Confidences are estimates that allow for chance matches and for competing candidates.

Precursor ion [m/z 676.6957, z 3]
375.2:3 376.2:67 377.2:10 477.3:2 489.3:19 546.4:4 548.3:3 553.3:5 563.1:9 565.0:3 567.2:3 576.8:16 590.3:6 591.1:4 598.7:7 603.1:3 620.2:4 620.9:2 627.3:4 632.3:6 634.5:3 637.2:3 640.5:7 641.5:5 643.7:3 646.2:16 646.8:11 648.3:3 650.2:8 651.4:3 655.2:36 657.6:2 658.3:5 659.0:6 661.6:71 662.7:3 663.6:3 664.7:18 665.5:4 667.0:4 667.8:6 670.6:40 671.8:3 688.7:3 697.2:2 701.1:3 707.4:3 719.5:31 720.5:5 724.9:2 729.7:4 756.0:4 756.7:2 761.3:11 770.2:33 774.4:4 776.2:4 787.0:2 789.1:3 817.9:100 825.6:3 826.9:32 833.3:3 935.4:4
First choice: [TMT6plex]-EDNTFVC[Carbamidomethyl]TLETLK[TMT6plex]
Est. probability: 0.99
Mods: a TMT 6/10/11-plex tag on the N-terminus, carbamidomethylation on C7 and a TMT 6/10/11-plex tag on K13 | Formula: C83[13C]8H148N18[15N]2O29S | Calculated mass: 2027.0651 Da | Precursor mass error: +0.1 ppm | Cleavages seen: 5 of 12 | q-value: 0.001 | From protein: BTB/POZ domain-containing protein KCTD4 (Kctd4, Q9D7X1) | Location: 212-224 | Protein's organism: Mus musculus
Annotation: 376.2 [y_1 +K[TMT6plex]], 489.3 [y_2 +L], 719.5 [y_4 +ET], 670.6 [y_9++], 935.4 [b_6], 655.2 [b_9++ +C[Carbamidomethyl]TL], 770.2 [b_11++ +ET], 826.9 [b_12++ +L], 646.2 [b_9-H2O++], 761.3 [b_11-H2O++], 817.9 [b_12-H2O++], 377.2 [y_1 M+1], 720.5 [y_4 M+1]

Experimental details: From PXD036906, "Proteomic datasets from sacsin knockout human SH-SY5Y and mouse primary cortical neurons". Biological source: Mus musculus. Digestion protease: trypsin. Peptide fragmentation: CID. Expect fragment mass errors of up to 0.5 m/z.